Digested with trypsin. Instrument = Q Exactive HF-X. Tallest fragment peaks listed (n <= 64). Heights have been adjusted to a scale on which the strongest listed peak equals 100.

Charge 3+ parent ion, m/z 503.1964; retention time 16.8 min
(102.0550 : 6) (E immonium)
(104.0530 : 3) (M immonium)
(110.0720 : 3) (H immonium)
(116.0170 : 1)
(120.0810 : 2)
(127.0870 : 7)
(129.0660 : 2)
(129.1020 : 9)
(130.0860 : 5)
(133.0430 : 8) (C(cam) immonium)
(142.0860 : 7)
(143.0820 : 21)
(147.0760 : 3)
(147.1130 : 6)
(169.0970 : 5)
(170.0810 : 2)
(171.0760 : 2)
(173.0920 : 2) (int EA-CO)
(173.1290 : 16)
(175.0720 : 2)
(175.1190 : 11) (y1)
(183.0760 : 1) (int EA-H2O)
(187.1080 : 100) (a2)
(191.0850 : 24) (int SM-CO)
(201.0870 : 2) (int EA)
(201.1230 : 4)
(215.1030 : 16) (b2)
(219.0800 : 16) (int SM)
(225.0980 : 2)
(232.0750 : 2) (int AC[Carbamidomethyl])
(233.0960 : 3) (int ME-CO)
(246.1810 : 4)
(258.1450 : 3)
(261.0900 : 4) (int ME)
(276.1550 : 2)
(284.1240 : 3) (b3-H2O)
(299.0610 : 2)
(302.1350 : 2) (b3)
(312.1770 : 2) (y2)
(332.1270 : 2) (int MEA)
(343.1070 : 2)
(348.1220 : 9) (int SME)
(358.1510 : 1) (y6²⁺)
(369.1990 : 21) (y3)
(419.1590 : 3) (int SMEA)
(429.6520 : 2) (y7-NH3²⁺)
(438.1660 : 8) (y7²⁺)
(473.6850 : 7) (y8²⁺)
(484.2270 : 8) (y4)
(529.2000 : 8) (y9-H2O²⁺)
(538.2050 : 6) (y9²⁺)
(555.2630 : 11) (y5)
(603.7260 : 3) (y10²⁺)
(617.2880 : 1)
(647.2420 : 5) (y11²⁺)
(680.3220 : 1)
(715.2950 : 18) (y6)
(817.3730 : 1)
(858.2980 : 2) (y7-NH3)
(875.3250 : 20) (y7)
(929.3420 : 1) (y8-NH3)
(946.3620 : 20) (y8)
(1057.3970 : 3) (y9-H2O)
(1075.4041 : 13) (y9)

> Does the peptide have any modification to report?
Yes, modified as follows: carbamidomethylation on C7 and carbamidomethylation on C8.

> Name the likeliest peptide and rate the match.
DVSMEAC[Carbamidomethyl]C[Carbamidomethyl]ADGHR [0.99]